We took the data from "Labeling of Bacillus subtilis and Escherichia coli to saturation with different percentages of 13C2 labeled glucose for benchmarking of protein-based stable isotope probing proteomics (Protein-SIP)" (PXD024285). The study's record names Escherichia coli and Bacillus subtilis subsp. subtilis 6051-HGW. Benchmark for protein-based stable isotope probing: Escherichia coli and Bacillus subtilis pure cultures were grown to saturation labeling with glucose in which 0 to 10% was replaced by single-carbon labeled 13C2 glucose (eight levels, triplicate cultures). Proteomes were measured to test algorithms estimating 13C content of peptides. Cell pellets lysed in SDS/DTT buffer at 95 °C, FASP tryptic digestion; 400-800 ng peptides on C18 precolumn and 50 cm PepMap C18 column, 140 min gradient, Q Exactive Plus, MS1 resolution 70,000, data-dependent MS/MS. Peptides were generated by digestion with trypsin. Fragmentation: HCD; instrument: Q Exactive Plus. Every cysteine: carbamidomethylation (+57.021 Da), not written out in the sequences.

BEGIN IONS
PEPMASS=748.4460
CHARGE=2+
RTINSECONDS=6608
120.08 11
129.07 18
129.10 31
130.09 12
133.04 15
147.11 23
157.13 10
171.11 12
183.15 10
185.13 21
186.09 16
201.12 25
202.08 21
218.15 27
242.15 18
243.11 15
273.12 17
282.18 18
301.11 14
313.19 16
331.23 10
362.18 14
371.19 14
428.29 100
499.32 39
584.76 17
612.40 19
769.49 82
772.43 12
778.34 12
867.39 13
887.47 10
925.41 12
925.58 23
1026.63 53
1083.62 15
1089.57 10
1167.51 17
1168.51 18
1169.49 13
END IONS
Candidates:
1) LAADVTGVPTLLVAR (90%)
Molecular formula: C67H118N18O20
Monoisotopic mass: 1494.8770 Da
Precursor mass error: +0.3 ppm
Bonds covered: 5 of 14
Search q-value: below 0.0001
Protein: Isocitrate lyase (aceA, P0A9G6)
Protein's organism: Escherichia coli
Order not shown by the fragments: L1-A2, A3-D4, G7-V8, P9-R15
Assigned peaks: 769.49 is y7, 925.58 is y9, 1026.63 is y10, 185.13 is b2, 371.19 is b4, 157.13 is a2
Another precursor seems to contribute: GANFDKYAGQDIVSNASCTTNCLAPLAK (4+, m/z 747.36): 129.07 is b2, 147.11 is y1, 218.15 is y2, 243.11 is b3, 331.23 is y3, 428.29 is y4, 499.32 is y5, 772.43 is y7, 1167.51 is b11